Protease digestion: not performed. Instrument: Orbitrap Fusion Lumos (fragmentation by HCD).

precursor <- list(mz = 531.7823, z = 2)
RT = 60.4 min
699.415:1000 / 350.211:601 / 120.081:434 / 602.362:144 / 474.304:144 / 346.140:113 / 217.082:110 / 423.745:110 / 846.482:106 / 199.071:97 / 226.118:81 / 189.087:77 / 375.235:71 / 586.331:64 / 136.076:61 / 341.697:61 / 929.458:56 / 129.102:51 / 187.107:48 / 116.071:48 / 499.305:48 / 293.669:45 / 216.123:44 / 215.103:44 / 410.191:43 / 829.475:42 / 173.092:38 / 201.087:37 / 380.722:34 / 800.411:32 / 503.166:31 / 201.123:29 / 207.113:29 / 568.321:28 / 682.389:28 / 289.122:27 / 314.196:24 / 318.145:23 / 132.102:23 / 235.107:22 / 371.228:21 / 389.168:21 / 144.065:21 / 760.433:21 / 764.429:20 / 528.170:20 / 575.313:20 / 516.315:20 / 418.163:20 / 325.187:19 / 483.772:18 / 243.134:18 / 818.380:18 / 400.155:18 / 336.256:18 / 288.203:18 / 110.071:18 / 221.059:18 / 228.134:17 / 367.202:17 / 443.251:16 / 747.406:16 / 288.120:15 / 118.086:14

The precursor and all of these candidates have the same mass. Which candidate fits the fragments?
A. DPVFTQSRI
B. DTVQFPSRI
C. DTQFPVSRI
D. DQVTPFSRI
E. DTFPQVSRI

Choice E, DTFPQVSRI. b and y ion matches: 3 for A, 7 for B, 7 for C, 3 for D and 10 for E.

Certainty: firm
Identified fragments: 120.081 is F immonium; 132.102 is y(1); 187.107 is int. VS; 189.087 is a(2); 199.071 is b(2)-18; 217.082 is b(2); 226.118 is int. PQ; 228.134 is int. QV; 288.203 is y(2); 325.187 is int. PQV; 341.697 is y(6)-17^2; 346.140 is b(3)-18; 350.211 is y(6)^2; 375.235 is y(3); 423.745 is y(7)^2; 474.304 is y(4); 568.321 is int. PQVSR; 602.362 is y(5); 682.389 is y(6)-17; 699.415 is y(6); 846.482 is y(7)